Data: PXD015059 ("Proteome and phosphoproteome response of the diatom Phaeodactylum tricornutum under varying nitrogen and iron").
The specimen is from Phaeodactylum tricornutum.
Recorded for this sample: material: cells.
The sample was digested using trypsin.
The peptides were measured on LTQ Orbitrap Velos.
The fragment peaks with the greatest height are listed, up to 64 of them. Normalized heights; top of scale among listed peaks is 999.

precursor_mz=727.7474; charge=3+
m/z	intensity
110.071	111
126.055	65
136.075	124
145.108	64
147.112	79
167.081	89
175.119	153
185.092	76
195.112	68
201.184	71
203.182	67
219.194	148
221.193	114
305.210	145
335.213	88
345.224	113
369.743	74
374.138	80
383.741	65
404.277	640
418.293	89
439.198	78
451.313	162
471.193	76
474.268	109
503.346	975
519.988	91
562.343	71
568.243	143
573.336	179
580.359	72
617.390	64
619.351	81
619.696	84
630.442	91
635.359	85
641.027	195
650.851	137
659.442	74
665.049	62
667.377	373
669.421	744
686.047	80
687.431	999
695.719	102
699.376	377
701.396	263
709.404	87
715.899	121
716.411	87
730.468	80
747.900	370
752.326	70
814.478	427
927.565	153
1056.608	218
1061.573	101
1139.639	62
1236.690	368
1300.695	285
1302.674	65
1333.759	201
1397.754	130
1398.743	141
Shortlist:
#1 (itraq8)-VVPSPPPM(ox)EILQVEAVR - 99%
Mods: an iTRAQ 8-plex tag on the N-terminus and oxidation on M8 | Formula: C91[13C]7H165N24[15N]O28S | Calculated mass: 2180.2182 Da | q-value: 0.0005 | Source protein: Carbamate kinase (PHATRDRAFT_24238, B7GEM7) | Residues: 148-164 | Taxon: Phaeodactylum tricornutum | Neutral mass: 2180.220 Da | Order taken from the database: P3-S4, P7-M8, A15-V16
Fragment ions:
687.431 → b4
503.346 → b2
669.421 → b4-H2O
404.277 → b1
814.478 → y7
699.376 → y12++
667.377 → y12-CH4SO++
747.900 → y13++
1236.690 → y11-CH4SO
1300.695 → y11
701.396 → y6
1056.608 → y9
573.336 → y5
175.119 → y1
927.565 → y8
305.210 → whole tag
568.243 → int. PPPM(ox)E
650.851 → y11++
1397.754 → y12
715.899 → y13-CH4SO++
345.224 → y3
474.268 → y4
167.081 → int. PS-H2O
374.138 → int. PM(ox)E
439.198 → int. PPPM(ox)
471.193 → int. PPM(ox)E
185.092 → int. PS
659.442 → a4
195.112 → int. PP
1139.639 → y10-CH4SO